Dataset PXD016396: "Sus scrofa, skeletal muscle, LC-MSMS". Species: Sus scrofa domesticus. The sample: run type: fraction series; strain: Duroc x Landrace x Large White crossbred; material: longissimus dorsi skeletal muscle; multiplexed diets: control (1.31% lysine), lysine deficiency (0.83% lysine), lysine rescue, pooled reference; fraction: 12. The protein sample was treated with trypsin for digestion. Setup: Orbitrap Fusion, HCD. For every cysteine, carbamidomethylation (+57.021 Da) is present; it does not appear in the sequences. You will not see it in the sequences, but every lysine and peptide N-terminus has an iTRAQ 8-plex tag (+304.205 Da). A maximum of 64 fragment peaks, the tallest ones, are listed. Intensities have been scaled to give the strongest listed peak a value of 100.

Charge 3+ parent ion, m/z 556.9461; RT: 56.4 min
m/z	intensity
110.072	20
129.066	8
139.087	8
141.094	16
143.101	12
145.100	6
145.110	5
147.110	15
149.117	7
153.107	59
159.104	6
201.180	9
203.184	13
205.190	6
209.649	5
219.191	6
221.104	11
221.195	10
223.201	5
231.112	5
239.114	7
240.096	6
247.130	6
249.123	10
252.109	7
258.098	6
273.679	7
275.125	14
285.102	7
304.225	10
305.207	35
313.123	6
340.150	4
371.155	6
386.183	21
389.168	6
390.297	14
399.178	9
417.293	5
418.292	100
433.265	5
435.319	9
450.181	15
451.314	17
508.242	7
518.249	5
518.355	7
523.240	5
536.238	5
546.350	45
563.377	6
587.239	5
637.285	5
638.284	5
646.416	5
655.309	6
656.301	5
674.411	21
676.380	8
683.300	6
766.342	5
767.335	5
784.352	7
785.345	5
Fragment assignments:
ion	m/z
Imm-H	110.072
y2-CH4SO	249.123
y2	313.123
y3-CH4SO	386.183
internal NHH	389.168
a1	390.297
internal FNH	399.178
b1	418.292
y3	450.181
a2	518.355
y4-CH4SO	523.240
internal FNHH	536.238
b2	546.350
y4	587.239
y5-CH4SO	637.285
a3	646.416
b3	674.411
y6-CH4SO	784.352
Matches:
* LQQFFNHHM(+15.99)F: high
Mods: oxidation on M9
Formula: C71[13C]7H109N20[15N]O18S
Precursor error: -1.2 ppm
Share of listed intensity explained: 42%
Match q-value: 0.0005
Specificity: one end was not made by the enzyme
Order not shown by the fragments: F4-N6, M9-F10